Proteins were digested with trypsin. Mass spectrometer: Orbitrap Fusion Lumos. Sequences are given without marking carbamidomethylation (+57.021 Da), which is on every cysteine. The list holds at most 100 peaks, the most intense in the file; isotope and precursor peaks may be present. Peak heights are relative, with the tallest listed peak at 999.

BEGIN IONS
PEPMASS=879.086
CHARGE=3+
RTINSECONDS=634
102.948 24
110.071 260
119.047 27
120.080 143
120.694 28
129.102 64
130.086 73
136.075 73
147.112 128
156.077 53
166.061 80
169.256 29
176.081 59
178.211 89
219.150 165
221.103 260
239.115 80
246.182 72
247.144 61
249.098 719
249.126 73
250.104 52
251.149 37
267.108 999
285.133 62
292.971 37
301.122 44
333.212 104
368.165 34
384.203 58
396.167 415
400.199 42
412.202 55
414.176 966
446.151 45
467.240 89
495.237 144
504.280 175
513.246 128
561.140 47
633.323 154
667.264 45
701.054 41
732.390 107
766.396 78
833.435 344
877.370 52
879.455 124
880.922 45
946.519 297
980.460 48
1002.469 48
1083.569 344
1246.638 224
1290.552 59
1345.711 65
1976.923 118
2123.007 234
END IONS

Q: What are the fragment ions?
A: y1 +K (147.112), y2 +V (246.182), y3 +S (333.212), y5 +GN (504.280), y6 +E (633.323), y7 +V (732.390), y8 +T (833.435), y9 +L (946.519), y10 +H (1083.569), y11 +Y (1246.638), y12 +V (1345.711), y19 (2123.007), b2 +EH (267.108), b3 +F (414.176), b4 +V (513.246), b11 (1290.552), y1-18 (129.102), y1-17 (130.086), b2-18 (249.098), b3-18 (396.167), b4-18 (495.237), a2 (239.115), FV-28 internal (219.150), FV internal (247.144), HL internal (251.149), HF internal (285.133), HFV internal (384.203), VYH internal (400.199), TDND internal (446.151), imm. H (110.071), imm. F (120.080), imm. Y (136.075)

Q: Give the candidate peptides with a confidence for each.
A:
  EHFVFTDNDGQVYHLTVEGNSVK (prob. 99%)

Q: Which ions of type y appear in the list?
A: y1, y2, y3, y5, y6, y7, y8, y9, y10, y11, y12 and y19.

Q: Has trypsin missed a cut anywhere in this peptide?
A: Zero.

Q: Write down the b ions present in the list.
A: b2, b3, b4 and b11.